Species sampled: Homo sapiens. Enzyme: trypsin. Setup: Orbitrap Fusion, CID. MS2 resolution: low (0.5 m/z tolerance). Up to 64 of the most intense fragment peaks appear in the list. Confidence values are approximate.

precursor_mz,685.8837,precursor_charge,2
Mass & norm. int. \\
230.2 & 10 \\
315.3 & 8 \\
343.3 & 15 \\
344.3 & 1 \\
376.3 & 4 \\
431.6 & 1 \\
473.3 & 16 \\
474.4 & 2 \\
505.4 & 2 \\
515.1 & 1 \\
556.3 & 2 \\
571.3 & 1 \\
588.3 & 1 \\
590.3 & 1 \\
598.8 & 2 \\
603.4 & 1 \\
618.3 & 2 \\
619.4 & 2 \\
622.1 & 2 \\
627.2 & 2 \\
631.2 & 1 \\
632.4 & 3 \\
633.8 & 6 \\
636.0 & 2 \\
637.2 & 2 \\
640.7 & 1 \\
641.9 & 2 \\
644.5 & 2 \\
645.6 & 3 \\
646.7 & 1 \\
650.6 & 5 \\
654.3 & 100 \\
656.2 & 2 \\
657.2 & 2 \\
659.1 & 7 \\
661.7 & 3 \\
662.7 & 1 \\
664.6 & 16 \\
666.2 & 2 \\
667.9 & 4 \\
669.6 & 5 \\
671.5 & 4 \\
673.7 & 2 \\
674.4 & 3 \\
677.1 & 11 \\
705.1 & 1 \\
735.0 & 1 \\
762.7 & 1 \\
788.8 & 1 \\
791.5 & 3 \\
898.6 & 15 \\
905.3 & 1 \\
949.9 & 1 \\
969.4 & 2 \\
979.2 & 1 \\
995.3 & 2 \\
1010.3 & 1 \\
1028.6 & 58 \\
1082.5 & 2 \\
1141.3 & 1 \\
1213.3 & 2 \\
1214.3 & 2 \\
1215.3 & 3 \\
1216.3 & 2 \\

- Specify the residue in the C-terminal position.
  Arginine [R].

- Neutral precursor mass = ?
  1369.753 Da, i.e. (m/z − 1.00728) × 2.

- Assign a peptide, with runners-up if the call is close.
  (tmt)-IPSQQDALGGR
ID confidence: almost certain, 99%

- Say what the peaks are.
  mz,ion
1028.6,y10
473.3,y5
343.3,b1
898.6,b6
677.1,p-H2O++
315.3,a1
474.4,y5 13C

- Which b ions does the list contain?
  b1 and b6.

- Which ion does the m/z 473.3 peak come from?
  m/z 473.3 is y5: the last 5 residues (ALGGR), charge 1+.

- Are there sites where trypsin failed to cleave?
  No.